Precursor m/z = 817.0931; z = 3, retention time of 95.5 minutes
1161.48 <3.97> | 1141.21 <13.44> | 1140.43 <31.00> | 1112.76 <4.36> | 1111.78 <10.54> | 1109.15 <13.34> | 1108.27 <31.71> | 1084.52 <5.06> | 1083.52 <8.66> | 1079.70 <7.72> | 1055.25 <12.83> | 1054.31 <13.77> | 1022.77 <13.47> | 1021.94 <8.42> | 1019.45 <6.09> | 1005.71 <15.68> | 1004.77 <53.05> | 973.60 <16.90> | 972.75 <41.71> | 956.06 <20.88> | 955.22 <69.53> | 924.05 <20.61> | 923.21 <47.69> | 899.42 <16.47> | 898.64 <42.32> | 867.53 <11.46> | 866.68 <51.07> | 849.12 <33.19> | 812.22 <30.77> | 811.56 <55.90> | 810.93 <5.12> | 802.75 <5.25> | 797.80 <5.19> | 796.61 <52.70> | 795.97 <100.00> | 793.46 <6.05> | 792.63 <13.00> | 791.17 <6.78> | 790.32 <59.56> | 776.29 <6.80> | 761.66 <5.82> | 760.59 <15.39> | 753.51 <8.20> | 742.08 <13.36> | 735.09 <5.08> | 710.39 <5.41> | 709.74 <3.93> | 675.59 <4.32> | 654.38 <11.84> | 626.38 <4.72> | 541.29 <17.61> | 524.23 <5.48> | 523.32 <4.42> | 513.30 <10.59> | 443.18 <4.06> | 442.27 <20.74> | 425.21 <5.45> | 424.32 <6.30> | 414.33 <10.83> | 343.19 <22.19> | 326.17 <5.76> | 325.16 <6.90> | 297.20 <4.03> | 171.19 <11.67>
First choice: [Acetyl]-KGDVVIVLTGWRPGSGFTNTM[Oxidation]R [85%]
Monoisotopic mass: 2448.2584 Da
Matched intensity: 48%
Neutral mass: 2448.257 Da
Residues whose order the peaks leave open: G10-R12, P13-R22
Assignments:
y17^2	955.22
parent-18^3	811.56
y18^2	1004.77
b8	866.68
y16^2	898.64
y15^2	849.12
y21^2	1140.43
b3	343.19
b4	442.27
b5	541.29
y21^3	760.59
y19^2	1054.31
y13^2	742.08
y14^2	792.63
b6	654.38
b1	171.19
b8 M+1	867.53
a4 or y11^3	414.33
a5 or b10^2	513.30
y20^2	1111.78
y10	1083.52
b7	753.51
b3-18	325.16
b4-18	424.32
b5-17	524.23
y10 M+1	1084.52
a6	626.38
b5-18	523.32
b4 M+1	443.18

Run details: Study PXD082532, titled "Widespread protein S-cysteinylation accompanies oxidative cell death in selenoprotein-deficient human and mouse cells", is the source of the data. The study's record names Homo sapiens and Mus musculus. In situ TCA precipitation, lysis with NEM thiol blocking, acetone re-precipitation, in-gel trypsin digestion; C18 nanoLC 130-min gradient, Orbitrap Fusion Lumos with FAIMS (-40/-55/-70 V), DDA with HCD and ion-trap MS2. Recorded for this sample: extract: in-gel tryptic digest. Protease used: trypsin. The peptide ions were fragmented by HCD; the mass spectrometer was Orbitrap Fusion Lumos. Fragments were measured at unit resolution, so match them within 0.5 m/z.